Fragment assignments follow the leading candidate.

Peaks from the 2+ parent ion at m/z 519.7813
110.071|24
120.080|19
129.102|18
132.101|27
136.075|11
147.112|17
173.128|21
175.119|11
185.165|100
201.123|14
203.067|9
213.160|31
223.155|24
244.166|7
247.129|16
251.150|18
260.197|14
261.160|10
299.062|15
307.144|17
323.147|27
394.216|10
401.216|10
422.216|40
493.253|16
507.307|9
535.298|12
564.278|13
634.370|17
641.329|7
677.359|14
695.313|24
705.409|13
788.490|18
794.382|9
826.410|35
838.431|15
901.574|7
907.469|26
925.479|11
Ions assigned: 132.101 -> y1 | 247.129 -> y2 | 641.329 -> y6 | 826.410 -> y8 | 925.479 -> y9 | 213.160 -> b2 | 535.298 -> b5 | 634.370 -> b6 | 705.409 -> b7 | 907.469 -> b9 | 185.165 -> a2 | 507.307 -> a5 | 203.067 -> int(SD) | 323.147 -> int(ANH) | 422.216 -> int(VANH) | 110.071 -> imm H
Likeliest peptide: LVANHVASDI, probability 0.99
Mods: none
Formula: C45H75N13O15
Precursor error: -2.4 ppm
Matched intensity: 53%
Organism: Homo sapiens
Measured neutral mass: 1037.548 Da
Cleavage: one end was not made by the enzyme

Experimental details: The material is from Homo sapiens. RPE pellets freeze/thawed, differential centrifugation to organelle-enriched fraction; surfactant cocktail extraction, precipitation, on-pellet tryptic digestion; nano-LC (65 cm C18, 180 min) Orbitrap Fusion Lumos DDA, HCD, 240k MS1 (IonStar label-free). Sample details: material: retinal pigment epithelium, organelle-enriched fraction; clinical group: early AMD (Minnesota Grading System stage 2). Proteolytic enzyme: trypsin. The experiment used Orbitrap Fusion Lumos as its mass spectrometer.